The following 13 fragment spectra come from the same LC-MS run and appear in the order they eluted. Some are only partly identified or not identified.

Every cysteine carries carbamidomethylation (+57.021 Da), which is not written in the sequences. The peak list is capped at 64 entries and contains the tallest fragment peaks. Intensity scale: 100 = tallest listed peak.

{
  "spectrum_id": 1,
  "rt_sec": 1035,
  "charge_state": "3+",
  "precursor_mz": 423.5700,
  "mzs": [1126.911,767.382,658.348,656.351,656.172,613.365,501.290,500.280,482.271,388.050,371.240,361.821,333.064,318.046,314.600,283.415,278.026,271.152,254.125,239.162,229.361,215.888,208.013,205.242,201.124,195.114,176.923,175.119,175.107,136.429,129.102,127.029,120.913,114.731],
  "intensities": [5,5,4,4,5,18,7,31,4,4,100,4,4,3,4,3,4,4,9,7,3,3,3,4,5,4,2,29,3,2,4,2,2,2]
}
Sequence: NRKEQLEPVR (prob. 90%)
Peaks accounted for:
371.240: y3
500.280: y4
175.119: y1
613.365: y5
254.125: b2-NH3
271.152: b2
656.351: b5
482.271: y4-H2O

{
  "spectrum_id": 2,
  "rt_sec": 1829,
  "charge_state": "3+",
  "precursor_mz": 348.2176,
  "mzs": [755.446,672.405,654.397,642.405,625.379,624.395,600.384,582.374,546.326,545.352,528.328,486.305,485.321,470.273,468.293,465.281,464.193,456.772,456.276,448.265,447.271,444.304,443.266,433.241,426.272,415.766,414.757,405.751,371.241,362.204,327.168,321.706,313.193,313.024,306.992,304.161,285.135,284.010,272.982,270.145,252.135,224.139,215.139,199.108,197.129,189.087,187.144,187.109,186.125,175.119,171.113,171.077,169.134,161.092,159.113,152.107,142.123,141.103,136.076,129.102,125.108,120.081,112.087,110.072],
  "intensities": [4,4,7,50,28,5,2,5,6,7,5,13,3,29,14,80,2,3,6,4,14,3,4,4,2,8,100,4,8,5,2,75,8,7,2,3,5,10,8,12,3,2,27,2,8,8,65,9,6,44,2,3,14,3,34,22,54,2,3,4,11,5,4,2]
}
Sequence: LTSVPTLRR (prob. 99%)
Peaks accounted for:
414.757: y7²⁺
465.281: y8²⁺
321.706: y5²⁺
187.144: a2
642.405: y5
175.119: y1
159.113: internal SV-CO
625.379: y5-NH3
215.139: b2
468.293: internal PTLR
187.109: internal SV
313.193: y5-NH3²⁺
189.087: internal TS
371.241: y6²⁺
197.129: b2-H2O
545.352: y4
456.276: y8-H2O²⁺
528.328: y4-NH3
624.395: y5-H2O
112.087: imm. R-NH3
405.751: y7-H2O²⁺
444.304: y3
456.772: y8-NH3²⁺
161.092: internal TS-CO
171.077: internal TS-H2O
199.108: internal PT
171.113: internal PT-CO

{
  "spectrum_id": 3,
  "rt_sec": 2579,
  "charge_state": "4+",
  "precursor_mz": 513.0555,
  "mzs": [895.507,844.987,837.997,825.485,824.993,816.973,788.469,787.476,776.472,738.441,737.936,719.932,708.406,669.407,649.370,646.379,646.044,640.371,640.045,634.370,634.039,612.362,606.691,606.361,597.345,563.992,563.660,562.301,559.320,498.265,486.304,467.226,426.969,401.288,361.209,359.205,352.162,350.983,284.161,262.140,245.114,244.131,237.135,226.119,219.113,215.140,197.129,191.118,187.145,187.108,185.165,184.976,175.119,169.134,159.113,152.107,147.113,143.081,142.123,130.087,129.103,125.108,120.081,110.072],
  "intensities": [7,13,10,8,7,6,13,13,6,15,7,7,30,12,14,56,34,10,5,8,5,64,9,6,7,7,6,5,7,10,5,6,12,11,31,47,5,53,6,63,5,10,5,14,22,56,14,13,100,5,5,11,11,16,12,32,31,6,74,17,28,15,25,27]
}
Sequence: LTSVPTLRRFAVPLHVDK (prob. 99%)
Peaks accounted for:
187.145: a2
612.362: y16³⁺
262.140: y2
646.379: y17³⁺ isotope
215.140: b2
646.044: y17³⁺
147.113: y1
361.209: y3
708.406: y6
129.103: y1-H2O
110.072: imm. H
120.081: imm. F
219.113: internal FA
130.087: y1-NH3
197.129: b2-H2O
191.118: internal FA-CO
159.113: internal SV-CO
498.265: y4
244.131: y2-H2O
719.932: b13²⁺
824.993: y14²⁺
284.161: b3-H2O
776.472: b14²⁺
187.108: internal SV
237.135: internal HV
245.114: y2-NH3
352.162: internal HVD
562.301: internal PLHVD

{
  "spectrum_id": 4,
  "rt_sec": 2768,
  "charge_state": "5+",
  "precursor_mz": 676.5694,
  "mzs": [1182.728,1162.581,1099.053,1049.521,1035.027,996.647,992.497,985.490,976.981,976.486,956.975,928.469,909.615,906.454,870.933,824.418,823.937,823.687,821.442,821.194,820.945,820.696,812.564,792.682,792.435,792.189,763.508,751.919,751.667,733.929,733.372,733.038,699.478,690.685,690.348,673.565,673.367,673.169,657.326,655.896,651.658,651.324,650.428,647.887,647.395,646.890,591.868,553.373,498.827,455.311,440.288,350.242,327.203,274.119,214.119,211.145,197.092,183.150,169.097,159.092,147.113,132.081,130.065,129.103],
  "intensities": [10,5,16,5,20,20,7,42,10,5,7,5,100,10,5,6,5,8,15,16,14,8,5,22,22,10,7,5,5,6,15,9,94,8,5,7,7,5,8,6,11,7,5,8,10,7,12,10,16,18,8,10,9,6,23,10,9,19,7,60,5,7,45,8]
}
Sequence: VNYAHNGKQYRYVFATGVQWSPIPTKIIK (prob. 90%)
Peaks accounted for:
909.615: y8
699.478: y6
159.092: imm. W
985.490: b17²⁺
214.119: b2
996.647: y9
1035.027: b18²⁺
183.150: internal PI-CO
455.311: y8²⁺
1099.053: b19²⁺
498.827: y9²⁺
733.372: b19³⁺ isotope
591.868: y10²⁺
553.373: internal PTKII
976.981: b17-NH3²⁺
211.145: internal PI
350.242: y6²⁺
906.454: b15²⁺
1182.728: y10
647.395: y11-H2O²⁺ isotope
197.092: b2-NH3
733.038: b19³⁺
327.203: internal PTK
129.103: y1-H2O
657.326: b17³⁺
690.685: b18³⁺ isotope
440.288: internal IPTK
956.975: b16²⁺
646.890: y11-H2O²⁺
673.565: prec-NH3⁵⁺ 2nd isotope
673.367: prec-NH3⁵⁺ isotope
655.896: y11²⁺
274.119: internal WS
870.933: b14²⁺
690.348: b18³⁺
147.113: y1
650.428: internal PIPTKI
976.486: b17-H2O²⁺
812.564: y7
673.169: prec-NH3⁵⁺

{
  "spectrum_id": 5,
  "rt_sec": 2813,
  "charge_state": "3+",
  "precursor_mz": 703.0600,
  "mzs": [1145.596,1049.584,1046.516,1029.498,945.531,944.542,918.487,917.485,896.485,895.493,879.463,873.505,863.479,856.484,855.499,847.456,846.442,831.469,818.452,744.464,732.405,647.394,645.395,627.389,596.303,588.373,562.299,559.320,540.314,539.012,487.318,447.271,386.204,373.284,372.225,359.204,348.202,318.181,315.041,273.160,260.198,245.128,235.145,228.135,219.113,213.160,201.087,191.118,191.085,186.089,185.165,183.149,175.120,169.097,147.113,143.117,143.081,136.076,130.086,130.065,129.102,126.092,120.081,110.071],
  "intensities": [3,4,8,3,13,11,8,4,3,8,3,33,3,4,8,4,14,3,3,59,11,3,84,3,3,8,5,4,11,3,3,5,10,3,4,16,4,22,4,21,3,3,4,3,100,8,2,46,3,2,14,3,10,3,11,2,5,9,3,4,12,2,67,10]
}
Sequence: FAVPLHVDK[+42.0106]NAEVGTNLIK (prob. 99%)
Peaks accounted for:
219.113: b2
645.395: y6
120.081: imm. F
744.464: y7
191.118: a2
873.505: y8
318.181: b3
129.102: y1-H2O
147.113: y1
732.405: internal PLHVDK[+42.0106]
944.542: y9
110.071: imm. H
386.204: internal GTNL
855.499: y8-H2O
895.493: y16²⁺
588.373: y5
562.299: internal PLHVD
447.271: internal VPLH
1049.584: b9
348.202: internal PLH
856.484: y8-NH3
260.198: y2
130.086: y1-NH3
228.135: internal NL
373.284: y3
879.463: b8
487.318: y4
627.389: y6-H2O
186.089: internal NA
201.087: internal AE
143.117: imm. K(ac)
126.092: imm. K(ac)-NH3

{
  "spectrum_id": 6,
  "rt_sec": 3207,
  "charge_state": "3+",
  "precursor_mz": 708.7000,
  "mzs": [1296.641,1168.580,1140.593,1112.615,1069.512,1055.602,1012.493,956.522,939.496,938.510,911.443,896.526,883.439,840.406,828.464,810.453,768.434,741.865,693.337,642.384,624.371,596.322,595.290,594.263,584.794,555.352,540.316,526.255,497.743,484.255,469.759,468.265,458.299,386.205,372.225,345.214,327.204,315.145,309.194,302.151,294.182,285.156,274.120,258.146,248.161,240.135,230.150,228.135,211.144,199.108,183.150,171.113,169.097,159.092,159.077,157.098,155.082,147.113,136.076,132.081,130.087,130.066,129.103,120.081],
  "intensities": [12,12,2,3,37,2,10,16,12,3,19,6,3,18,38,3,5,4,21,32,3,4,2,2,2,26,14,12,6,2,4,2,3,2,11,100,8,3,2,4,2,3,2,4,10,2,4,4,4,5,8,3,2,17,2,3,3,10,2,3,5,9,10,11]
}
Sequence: [-17.0265]-QYRYVFATGVQWSPIPTK (prob. 99%)
Peaks accounted for:
345.214: y3
828.464: y7
1069.512: b9
642.384: y6
555.352: y5
693.337: b5
911.443: b7
840.406: b6
159.092: imm. W
956.522: y8
1168.580: b10
939.496: y8-NH3
526.255: b9-H2O²⁺
1296.641: b11
120.081: imm. F
1012.493: b8
129.103: y1-H2O
147.113: y1
248.161: y2
327.204: y3-H2O
183.150: internal PI-CO
497.743: b8-H2O²⁺
199.108: internal PT
130.087: y1-NH3
469.759: y8-H2O²⁺
741.865: b12²⁺
258.146: internal TGV
228.135: internal VQ
211.144: internal PI
230.150: y2-H2O
938.510: y8-H2O
171.113: internal PT-CO
157.098: internal GV
285.156: internal GVQ
1112.615: y10
810.453: y7-H2O
624.371: y6-H2O
458.299: y4
315.145: internal QW
1140.593: a10
240.135: internal TGV-H2O
136.076: imm. Y
594.263: b4
386.205: internal TGVQ
274.120: internal WS
484.255: internal WSPI
159.077: internal TG
584.794: b10²⁺

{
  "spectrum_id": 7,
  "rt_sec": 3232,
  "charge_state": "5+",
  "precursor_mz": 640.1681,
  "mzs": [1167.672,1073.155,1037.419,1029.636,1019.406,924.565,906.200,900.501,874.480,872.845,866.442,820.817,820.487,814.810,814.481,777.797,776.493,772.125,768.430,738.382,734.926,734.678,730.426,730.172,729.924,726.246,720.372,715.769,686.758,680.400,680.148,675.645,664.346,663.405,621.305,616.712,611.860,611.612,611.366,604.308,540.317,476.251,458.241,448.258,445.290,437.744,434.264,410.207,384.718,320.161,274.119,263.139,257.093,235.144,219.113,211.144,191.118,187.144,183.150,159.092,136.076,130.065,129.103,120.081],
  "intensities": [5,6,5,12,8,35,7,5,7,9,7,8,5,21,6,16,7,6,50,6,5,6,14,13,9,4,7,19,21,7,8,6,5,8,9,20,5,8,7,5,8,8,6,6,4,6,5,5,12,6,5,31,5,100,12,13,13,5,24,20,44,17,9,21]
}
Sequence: YVFATGVQWSPIPTKIIKYDILTKSSLK (prob. 90%)
Peaks accounted for:
235.144: a2
136.076: imm. Y
924.565: y16²⁺
263.139: b2
183.150: internal PI-CO
120.081: imm. F
686.758: y18³⁺
159.092: imm. W
616.712: y16³⁺
715.769: y19³⁺
777.797: y20³⁺
211.144: internal PI
191.118: internal FA-CO
1029.636: y18²⁺
219.113: internal FA
621.305: b6-H2O
129.103: y1-H2O
820.817: y21³⁺ isotope
663.405: y6
866.442: b8
906.200: y24³⁺
720.372: b7-H2O
776.493: y7
738.382: b7
320.161: internal FAT
1073.155: y19²⁺
410.207: b3
1167.672: y10
274.119: internal WS
434.264: y4
820.487: y21³⁺
445.290: y8²⁺

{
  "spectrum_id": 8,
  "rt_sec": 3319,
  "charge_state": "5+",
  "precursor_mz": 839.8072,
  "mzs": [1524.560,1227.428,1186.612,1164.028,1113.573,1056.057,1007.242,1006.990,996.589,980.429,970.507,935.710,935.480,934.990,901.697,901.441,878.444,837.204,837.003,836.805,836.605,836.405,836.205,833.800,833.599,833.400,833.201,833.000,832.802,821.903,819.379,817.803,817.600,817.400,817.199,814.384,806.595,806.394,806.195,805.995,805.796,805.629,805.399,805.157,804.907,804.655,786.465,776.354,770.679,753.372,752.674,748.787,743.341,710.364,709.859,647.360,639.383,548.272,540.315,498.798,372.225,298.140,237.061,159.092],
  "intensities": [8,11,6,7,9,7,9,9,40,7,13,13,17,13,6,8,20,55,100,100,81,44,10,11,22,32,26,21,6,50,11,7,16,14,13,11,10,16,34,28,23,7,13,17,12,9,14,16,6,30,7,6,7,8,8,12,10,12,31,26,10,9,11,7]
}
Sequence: NGPGMHTVGESRYNHWFDGLALLHSFTIRDGEVYYR (prob. 90%)
Peaks accounted for:
836.805: prec-NH3⁵⁺ 2nd isotope
837.003: prec-NH3⁵⁺ 3rd isotope
836.605: prec-NH3⁵⁺ isotope
821.903: y13²⁺
836.405: prec-NH3⁵⁺
753.372: y12²⁺
878.444: y14²⁺
776.354: b21³⁺
970.507: y16²⁺
934.990: y15²⁺
548.272: y13³⁺
836.205: prec-H2O⁵⁺
710.364: y11²⁺ isotope
709.859: y11²⁺
159.092: imm. W
752.674: b20³⁺
1164.028: b21²⁺
980.429: b10
1186.612: y20²⁺

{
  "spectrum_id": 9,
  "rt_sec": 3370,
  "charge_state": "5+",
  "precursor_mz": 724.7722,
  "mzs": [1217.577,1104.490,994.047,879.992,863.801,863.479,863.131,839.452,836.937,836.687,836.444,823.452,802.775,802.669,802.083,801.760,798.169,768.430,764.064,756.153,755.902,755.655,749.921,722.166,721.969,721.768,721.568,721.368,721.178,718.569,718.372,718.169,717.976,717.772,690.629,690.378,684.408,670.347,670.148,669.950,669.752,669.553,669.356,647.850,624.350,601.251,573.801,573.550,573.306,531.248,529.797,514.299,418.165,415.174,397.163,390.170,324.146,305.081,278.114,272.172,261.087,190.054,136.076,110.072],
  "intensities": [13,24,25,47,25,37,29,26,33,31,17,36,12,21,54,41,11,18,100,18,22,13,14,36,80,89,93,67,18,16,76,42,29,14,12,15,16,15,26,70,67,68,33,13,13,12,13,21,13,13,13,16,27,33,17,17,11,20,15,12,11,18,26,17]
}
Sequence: YNHWFDGLALLHSFTIRDGEVYYRSKYLR (prob. 90%)
Peaks accounted for:
764.064: y18³⁺
721.568: prec-NH3⁵⁺ isotope
721.768: prec-NH3⁵⁺ 2nd isotope
721.969: prec-NH3⁵⁺ 3rd isotope
718.372: y17³⁺
721.368: prec-NH3⁵⁺
801.760: y19³⁺
415.174: b3
863.131: y21³⁺
839.452: y20³⁺
136.076: imm. Y
1104.490: b9
397.163: b3-H2O
110.072: imm. H
278.114: b2
624.350: y9²⁺
1217.577: b10
601.251: b4
261.087: b2-NH3

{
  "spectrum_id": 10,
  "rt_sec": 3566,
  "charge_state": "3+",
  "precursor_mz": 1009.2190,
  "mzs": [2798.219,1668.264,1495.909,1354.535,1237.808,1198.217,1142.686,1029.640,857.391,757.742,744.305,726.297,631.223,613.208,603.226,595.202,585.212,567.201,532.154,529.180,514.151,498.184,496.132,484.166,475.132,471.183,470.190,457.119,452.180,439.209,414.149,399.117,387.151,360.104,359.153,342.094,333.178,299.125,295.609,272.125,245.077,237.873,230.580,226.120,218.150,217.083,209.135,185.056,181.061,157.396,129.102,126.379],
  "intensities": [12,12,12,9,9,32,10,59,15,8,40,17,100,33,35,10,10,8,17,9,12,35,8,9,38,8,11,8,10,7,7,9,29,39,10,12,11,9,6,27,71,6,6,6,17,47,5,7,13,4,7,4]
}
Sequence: DEDDGVILSAIVSTDPQKLPFLLILDAK (prob. 90%)
Peaks accounted for:
631.223: b6
245.077: b2
1029.640: y9
217.083: a2
744.305: b7
360.104: b3
475.132: b4
603.226: a6
613.208: b6-H2O
1198.217: y22²⁺
387.151: internal DDGV
272.125: internal DGV
218.150: y2
532.154: b5
726.297: b7-H2O
857.391: b8
342.094: b3-H2O
333.178: y3
457.119: b4-H2O
129.102: y1-H2O
226.120: internal PQ

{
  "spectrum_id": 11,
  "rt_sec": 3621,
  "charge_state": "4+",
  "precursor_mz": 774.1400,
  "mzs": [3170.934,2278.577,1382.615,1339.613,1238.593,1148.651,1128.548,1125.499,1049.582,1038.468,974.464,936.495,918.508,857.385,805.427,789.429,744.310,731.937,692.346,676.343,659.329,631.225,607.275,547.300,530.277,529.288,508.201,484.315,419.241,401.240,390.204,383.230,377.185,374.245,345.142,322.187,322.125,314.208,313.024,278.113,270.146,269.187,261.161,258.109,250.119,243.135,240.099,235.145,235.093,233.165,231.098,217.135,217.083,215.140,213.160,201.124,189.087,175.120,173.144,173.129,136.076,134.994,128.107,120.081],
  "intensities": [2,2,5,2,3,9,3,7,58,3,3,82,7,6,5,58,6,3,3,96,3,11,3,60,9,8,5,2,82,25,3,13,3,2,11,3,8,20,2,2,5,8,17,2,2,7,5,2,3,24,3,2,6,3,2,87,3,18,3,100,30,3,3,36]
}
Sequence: SLLSPSYYHSFGVTENYVIFLEQPFR (prob. 99%)
Peaks accounted for:
173.129: a2
676.343: y5
201.124: b2
936.495: y7
419.241: y3
547.300: y4
1049.582: y8
789.429: y6
120.081: imm. F
136.076: imm. Y
401.240: b4
233.165: internal IF-CO
314.208: b3
175.120: y1
261.161: internal IF
383.230: b4-H2O
345.142: internal TEN
1148.651: y9
530.277: y4-NH3
529.288: y4-H2O
243.135: internal LE
240.099: internal EQ-H2O
215.140: internal LE-CO
390.204: internal FLE
377.185: internal NYV
231.098: internal TE
322.187: y2
374.245: internal IFL
278.113: internal NY
250.119: internal NY-CO
258.109: internal EQ
213.160: internal VI

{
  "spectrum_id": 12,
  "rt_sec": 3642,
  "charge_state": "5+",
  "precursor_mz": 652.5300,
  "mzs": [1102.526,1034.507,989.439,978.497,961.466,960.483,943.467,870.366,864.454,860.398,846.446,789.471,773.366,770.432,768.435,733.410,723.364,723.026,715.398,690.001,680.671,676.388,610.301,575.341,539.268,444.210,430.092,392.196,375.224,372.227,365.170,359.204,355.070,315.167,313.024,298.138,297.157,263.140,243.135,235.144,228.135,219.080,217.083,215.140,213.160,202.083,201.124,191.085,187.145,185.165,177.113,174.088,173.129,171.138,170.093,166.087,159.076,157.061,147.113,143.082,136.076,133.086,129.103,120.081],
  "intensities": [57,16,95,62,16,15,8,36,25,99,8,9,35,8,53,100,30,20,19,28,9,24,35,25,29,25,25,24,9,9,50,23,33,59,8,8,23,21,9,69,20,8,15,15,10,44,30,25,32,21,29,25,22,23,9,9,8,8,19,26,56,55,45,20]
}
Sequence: KYVAVNLATSHPHYDEAGNVLNMGTSIVEK selected as M+1 (prob. 35%); alternatively KYVAVNLATSHPHYDEAGN[+0.9840]VLNMGTSIVEK (prob. 35%); alternatively KYVAVN[+0.9840]LATSHPHYDEAGNVLNMGTSIVEK (prob. 20%)
Peaks accounted for (best match):
733.410: y7
978.497: y9
136.076: imm. Y
129.103: y1-H2O
723.364: b20³⁺ isotope
690.001: b19³⁺
575.341: y5
864.454: y8
676.388: y6
723.026: b20³⁺
715.398: y7-H2O
147.113: y1
1034.507: b19²⁺
961.466: y9-NH3
960.483: y9-H2O
375.224: y3
846.446: y8-H2O

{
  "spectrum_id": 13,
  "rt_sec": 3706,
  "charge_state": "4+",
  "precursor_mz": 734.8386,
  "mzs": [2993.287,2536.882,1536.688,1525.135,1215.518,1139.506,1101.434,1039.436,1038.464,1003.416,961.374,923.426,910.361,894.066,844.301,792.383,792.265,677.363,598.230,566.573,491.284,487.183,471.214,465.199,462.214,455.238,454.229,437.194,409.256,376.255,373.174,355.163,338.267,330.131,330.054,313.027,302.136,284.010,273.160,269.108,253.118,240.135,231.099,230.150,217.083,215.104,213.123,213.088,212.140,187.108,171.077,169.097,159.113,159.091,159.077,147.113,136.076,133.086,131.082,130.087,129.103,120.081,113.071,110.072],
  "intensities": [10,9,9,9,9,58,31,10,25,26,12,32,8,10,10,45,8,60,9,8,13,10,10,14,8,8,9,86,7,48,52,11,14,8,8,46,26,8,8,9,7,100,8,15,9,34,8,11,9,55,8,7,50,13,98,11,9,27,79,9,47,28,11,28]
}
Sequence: ASVDVDMHM[+15.9949]DLHGLFITDMDWDTKK (prob. 50%); alternatively ASVDVDM[+15.9949]HMDLHGLFITDMDWDTKK (prob. 35%)
The fragments leave the site open.
Peaks accounted for (best match):
240.135: b3-H2O
159.077: b2
131.082: a2
677.363: y5
1139.506: y9
187.108: internal SV
373.174: b4
159.113: internal SV-CO
376.255: y3
129.103: y1-H2O
792.383: y6
215.104: internal VD
923.426: y7
120.081: imm. F
110.072: imm. H
302.136: internal SVD
1038.464: y8
230.150: a3
159.091: imm. W
491.284: y4
147.113: y1
355.163: b4-H2O
130.087: y1-NH3
269.108: internal MH
217.083: internal TD
454.229: b5-H2O
462.214: y7²⁺
455.238: internal HGLF
330.131: internal DVD
169.097: internal SV-H2O

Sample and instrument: Species: Homo sapiens. Protease used: trypsin. Ions fragmented via HCD.